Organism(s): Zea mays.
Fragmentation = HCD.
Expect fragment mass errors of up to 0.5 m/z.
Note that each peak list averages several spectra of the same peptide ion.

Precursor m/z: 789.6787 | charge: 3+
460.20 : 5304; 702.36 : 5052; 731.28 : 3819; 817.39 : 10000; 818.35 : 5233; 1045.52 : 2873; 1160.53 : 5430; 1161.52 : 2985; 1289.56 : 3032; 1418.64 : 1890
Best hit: M(ox)KDNPEAM(ox)EEDEVDEIAEIK
Reliability: strong
Molecular formula: C96H155N23O42S2
Monoisotopic mass: 2366.0141 Da
Fragment annotation: 817.39 y7 | 1160.53 y10 | 460.20 y4 | 818.35 y7 isotope | 702.36 y6 | 731.28 b6 | 1289.56 y11 | 1161.52 y10 isotope | 1045.52 y9 | 1418.64 y12